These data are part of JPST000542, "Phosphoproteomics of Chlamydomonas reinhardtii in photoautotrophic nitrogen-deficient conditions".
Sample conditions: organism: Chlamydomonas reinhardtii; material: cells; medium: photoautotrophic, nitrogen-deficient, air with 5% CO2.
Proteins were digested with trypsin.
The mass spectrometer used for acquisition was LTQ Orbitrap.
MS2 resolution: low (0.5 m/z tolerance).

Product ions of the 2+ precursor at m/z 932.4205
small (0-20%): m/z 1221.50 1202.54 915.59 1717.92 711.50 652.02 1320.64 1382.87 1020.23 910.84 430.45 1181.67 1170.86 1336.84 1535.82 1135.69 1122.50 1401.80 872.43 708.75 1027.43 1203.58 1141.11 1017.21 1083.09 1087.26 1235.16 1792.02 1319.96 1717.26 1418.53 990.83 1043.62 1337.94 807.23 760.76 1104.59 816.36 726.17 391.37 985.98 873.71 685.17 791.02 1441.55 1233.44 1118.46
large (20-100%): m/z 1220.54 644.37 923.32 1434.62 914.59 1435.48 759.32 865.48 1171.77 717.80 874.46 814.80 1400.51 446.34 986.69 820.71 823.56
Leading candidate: ISQTPS(ph)PSNIDPTPSDK, likely; else ISQTPSPS(ph)NIDPTPSDK, unlikely
The site of the modification is ambiguous.
Peaks accounted for (best match): 430.45 b4; 446.34 y4; 644.37 y6; 717.80 y13(2+); 759.32 y7; 823.56 y15-18(2+); 872.43 y8; 923.32 parent-18(2+); 986.69 y9; 1122.50 b11-98; 1202.54 b11-18; 1220.54 b11; 1221.50 b11 isotope; 1320.64 b13-98; 1336.84 y13-98; 1337.94 y13-98 isotope; 1400.51 b13-18; 1418.53 b13; 1434.62 y13; 1435.48 y13 isotope; 1535.82 y14; 1717.92 b16